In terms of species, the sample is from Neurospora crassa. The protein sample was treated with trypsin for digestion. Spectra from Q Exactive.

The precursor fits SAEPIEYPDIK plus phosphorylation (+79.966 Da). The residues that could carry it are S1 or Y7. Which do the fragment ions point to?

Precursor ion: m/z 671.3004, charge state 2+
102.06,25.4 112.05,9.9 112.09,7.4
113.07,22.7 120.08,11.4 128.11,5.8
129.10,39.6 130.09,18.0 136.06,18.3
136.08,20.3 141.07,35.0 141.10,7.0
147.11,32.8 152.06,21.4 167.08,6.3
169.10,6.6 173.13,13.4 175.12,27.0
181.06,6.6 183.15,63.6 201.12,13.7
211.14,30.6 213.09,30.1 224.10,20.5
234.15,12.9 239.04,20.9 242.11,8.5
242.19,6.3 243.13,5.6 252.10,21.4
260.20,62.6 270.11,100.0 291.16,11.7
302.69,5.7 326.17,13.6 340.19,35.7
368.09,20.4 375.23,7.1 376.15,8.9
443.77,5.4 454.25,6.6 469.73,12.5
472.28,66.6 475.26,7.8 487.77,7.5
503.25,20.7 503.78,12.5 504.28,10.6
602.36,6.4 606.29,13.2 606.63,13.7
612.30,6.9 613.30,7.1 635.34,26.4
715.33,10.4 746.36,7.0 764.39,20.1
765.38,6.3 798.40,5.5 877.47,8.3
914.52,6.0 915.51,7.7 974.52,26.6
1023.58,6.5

The modification sits at S1, so the peptide is S[Phospho]AEPIEYPDIK. ion(s): b2 at 239.04, y5 at 635.34 and y8 at 974.52 | fits: S1 | does not fit: Y7.

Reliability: very strong, 99%
Peak assignments: 147.11 = y1; 260.20 = y2; 375.23 = y3; 472.28 = y4; 635.34 = y5; 764.39 = y6; 877.47 = y7; 974.52 = y8; 487.77 = y8++; 239.04 = b2; 368.09 = b3; 129.10 = y1-H2O; 130.09 = y1-NH3; 242.19 = y2-H2O; 141.07 = b2-H3PO4; 270.11 = b3-H3PO4; 183.15 = internal-PI-CO; 211.14 = internal-PI; 213.09 = internal-PD; 243.13 = internal-IE; 326.17 = internal-PDI; 340.19 = internal-EPI; 503.25 = internal-PIEY; 715.33 = internal-PIEYPD; 102.06 = imm(E); 136.08 = imm(Y)